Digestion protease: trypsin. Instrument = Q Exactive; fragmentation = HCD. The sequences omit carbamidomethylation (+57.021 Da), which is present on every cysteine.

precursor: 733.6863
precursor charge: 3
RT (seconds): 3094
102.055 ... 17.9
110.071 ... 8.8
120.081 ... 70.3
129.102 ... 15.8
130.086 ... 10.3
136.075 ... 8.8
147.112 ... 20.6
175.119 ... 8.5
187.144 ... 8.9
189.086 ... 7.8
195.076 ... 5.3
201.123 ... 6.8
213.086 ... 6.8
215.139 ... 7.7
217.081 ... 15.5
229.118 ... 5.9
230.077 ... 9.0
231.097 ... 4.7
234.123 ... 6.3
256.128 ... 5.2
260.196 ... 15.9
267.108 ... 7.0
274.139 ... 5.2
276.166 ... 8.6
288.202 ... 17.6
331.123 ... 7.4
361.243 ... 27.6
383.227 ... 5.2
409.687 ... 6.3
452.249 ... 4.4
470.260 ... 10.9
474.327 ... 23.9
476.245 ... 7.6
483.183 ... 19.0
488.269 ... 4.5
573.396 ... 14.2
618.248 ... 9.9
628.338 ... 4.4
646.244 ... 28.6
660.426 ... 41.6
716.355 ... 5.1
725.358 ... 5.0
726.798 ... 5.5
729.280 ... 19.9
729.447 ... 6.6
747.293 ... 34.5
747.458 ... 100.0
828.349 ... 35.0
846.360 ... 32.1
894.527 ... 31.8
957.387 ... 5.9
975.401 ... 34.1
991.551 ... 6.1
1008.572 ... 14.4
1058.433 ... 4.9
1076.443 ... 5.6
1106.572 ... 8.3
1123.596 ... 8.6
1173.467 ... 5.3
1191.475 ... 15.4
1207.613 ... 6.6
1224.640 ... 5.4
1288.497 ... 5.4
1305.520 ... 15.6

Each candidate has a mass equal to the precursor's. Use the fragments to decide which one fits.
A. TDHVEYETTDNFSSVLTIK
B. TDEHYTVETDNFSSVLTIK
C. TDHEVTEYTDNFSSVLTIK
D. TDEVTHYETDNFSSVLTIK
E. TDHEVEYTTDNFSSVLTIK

Candidate B.

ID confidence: very strong, 99%
Annotation:
147.112 → y1
260.196 → y2
361.243 → y3
474.327 → y4
573.396 → y5
660.426 → y6
747.458 → y7
894.527 → y8
1008.572 → y9
1123.596 → y10
1224.640 → y11
217.081 → b2
483.183 → b4
646.244 → b5
747.293 → b6
846.360 → b7
975.401 → b8
1076.443 → b9
1191.475 → b10
1305.520 → b11
726.798 → b12 2+
129.102 → y1-H2O
130.086 → y1-NH3
729.447 → y7-H2O
991.551 → y9-NH3
1106.572 → y10-NH3
1207.613 → y11-NH3
729.280 → b6-H2O
828.349 → b7-H2O
957.387 → b8-H2O
1058.433 → b9-H2O
1173.467 → b10-H2O
1288.497 → b11-NH3
189.086 → a2
618.248 → a5
187.144 → internal LT-CO
201.123 → internal TV
213.086 → internal ET-H2O
215.139 → internal LT
229.118 → internal VE
230.077 → internal DN
231.097 → internal ET
256.128 → internal SSV-H2O
267.108 → internal EH
274.139 → internal SSV
331.123 → internal TDN
102.055 → imm(E)
110.071 → imm(H)
120.081 → imm(F)
136.075 → imm(Y)